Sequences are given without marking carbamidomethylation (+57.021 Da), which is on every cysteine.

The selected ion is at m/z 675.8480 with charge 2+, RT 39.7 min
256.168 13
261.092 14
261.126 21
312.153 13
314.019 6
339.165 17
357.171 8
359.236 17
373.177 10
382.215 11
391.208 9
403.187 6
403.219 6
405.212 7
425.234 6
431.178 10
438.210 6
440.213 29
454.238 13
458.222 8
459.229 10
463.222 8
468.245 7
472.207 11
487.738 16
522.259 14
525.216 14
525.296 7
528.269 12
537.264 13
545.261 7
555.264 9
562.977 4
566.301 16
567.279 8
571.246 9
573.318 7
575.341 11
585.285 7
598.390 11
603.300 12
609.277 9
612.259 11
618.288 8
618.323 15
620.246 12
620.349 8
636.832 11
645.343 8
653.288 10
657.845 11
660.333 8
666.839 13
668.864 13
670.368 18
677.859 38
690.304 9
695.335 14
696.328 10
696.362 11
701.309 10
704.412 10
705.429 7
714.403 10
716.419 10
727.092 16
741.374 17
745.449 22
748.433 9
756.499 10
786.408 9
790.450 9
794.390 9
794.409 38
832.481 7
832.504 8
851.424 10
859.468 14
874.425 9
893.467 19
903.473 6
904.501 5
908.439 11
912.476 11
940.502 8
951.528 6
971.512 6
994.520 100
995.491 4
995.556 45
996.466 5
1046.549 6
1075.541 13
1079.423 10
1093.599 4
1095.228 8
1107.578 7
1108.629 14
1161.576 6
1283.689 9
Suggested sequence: GAEVTVVEYLDR
Certainty: 99%
Modified residues: none
Chemical formula: C59H95N15O21
Calculated mass: 1349.6827 Da
Precursor error: -0.9 ppm
Share of listed intensity explained: 23%
Cleavages seen: 6 of 11
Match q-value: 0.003
Protein: Dihydrolipoyl dehydrogenase (CCNA_00346, A0A0H3C3C8)
Location: 197-208
Observed mass: 1349.681 Da
Order not shown by the fragments: G1-E3, Y9-R12
Assignments: {"339.165": "b4-H2O", "357.171": "b4", "440.213": "b5-H2O", "458.222": "b5", "566.301": "y4", "603.300": "y10-NH3²⁺", "666.839": "prec-H2O²⁺", "695.335": "y5", "794.409": "y6", "893.467": "y7", "994.520": "y8", "1093.599": "y9"}

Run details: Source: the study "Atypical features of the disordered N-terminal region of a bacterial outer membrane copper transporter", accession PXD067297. The sample was prepared from Caulobacter vibrioides NA1000. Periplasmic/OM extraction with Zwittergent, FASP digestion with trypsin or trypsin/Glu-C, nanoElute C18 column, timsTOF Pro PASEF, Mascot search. The sample: strain: NA1000; medium: PYE. The protein sample was treated with trypsin for digestion. Mass spectrometer used: timsTOF Pro.